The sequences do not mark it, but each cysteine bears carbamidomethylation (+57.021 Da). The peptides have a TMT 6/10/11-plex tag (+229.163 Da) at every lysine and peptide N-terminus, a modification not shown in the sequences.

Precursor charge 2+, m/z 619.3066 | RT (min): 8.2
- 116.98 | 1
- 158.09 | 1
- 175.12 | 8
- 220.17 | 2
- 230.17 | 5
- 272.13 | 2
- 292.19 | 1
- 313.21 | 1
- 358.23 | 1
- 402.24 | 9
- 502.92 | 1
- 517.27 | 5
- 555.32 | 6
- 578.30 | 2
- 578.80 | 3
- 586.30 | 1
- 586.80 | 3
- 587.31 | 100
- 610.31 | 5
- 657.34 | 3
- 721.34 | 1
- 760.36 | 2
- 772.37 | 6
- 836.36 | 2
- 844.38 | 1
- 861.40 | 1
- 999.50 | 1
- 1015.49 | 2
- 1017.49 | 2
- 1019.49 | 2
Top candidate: M(+15.99)TQDDINR (prob. 99%)
Modifications: oxidation on M1
Theoretical neutral mass: 1236.5971 Da
Matched intensity: 81%
Backbone bonds with an ion: 5 of 7
Observed mass: 1236.599 Da
Stretches of unproven order: Q3-D4, I6-N7
Labelled peaks: 175.12 = y1; 402.24 = y3; 517.27 = y4; 760.36 = y6; 861.40 = y7; 721.34 = b4; 836.36 = b5; 158.09 = y1-NH3; 272.13 = y2-NH3; 844.38 = y7-NH3; 657.34 = b4-CH4SO; 772.37 = b5-CH4SO; 587.31 = parent-CH4SO++; 230.17 = intact tag

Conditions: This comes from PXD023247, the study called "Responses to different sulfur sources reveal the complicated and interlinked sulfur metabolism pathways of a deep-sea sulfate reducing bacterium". The sample originates from Oceanidesulfovibrio marinus. The sample: run type: fraction series; strain: CS1; material: cells. Proteins were digested with trypsin. Spectra from Q Exactive Plus, fragmentation method HCD.